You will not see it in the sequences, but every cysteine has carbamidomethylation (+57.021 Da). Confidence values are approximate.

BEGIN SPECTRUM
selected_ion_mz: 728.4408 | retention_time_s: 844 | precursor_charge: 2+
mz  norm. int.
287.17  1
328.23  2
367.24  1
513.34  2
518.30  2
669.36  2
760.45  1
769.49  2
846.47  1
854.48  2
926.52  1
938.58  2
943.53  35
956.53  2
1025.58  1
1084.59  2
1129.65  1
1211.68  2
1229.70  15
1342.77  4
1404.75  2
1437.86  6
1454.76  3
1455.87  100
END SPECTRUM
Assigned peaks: 518.30 is y5, 846.47 is y9, 943.53 is y10, 1229.70 is y13, 1342.77 is y14, 328.23 is b3, 513.34 is b5, 938.58 is b10, 926.52 is y10-NH3, 1211.68 is y13-H2O, 367.24 is b4-H2O, 1455.87 is p, 287.17 is internal-TGK
Top hit: IITGKPSGAISGVQK
Reliability: 0.90
PTMs: none | Calculated monoisotopic mass: 1454.8457 Da | Bonds covered: 6 of 14 | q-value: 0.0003 | Protein's organism: Mus musculus | Measured neutral mass: 1454.867 Da | Stretches of unproven order: G4-K5, S7-I10, S11-K15

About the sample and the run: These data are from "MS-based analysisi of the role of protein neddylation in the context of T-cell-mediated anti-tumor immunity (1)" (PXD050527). Source organism: Mus musculus. Conditions of this sample: extract: SDS-PAGE lane, in-gel tryptic digest. The protease used was trypsin. The instrument in this experiment was timsTOF Pro.